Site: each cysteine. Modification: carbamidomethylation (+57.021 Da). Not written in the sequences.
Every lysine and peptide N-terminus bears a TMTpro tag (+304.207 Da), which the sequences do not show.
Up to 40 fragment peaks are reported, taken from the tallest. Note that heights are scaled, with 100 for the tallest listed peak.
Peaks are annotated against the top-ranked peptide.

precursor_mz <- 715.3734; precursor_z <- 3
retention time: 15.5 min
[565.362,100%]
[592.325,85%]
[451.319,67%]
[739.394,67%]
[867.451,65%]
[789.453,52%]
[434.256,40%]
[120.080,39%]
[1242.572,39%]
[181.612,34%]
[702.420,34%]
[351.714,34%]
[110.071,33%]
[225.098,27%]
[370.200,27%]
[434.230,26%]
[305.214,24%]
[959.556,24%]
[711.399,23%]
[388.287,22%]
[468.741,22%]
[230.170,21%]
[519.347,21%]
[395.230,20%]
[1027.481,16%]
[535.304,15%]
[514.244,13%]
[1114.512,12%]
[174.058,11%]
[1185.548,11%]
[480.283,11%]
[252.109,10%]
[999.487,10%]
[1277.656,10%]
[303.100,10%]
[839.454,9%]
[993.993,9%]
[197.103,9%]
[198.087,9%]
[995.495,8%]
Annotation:
451.319: y1
565.362: y2
702.420: y3
351.714: y3 2+
789.453: y4
395.230: y4 2+
959.556: y6
480.283: y6 2+
1277.656: y9
434.256: b1
535.304: b2
592.325: b3
739.394: b4
867.451: b5
1027.481: b6
1114.512: b7
1185.548: b8
1242.572: b9
711.399: a4
839.454: a5
999.487: a6
197.103: internal SH-CO
225.098: internal SH
252.109: internal HN
110.071: H immonium
120.080: F immonium
305.214: intact tag
Likeliest peptide: ETGFQCSAGISHNK, probability 99%
PTMs: only the fixed ones
Elemental formula: C79[13C]14H148N22[15N]4O29S
Calculated monoisotopic mass: 2143.0977 Da
Cleavages seen: 13 of 13
Protein: DNA polymerase eta (POLH, Q9Y253)
Taxon: Homo sapiens
Measured neutral mass: 2143.098 Da
Order not fixed by the main ion series: none

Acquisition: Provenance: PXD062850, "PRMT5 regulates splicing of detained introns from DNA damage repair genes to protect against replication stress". The sample was taken from Homo sapiens. The study asks why Merkel cell carcinoma cells are sensitive to PRMT5 inhibition. Cells were treated with a PRMT5 inhibitor for 4, 8 or 12 days and profiled by multiplexed TMT proteomics, alongside CRISPR screening and transcriptome analysis of detained intron splicing. Conditions of this sample: material: Merkel cell carcinoma cells. Digestion enzyme: trypsin. Fragmentation by HCD; spectra measured on Orbitrap Eclipse.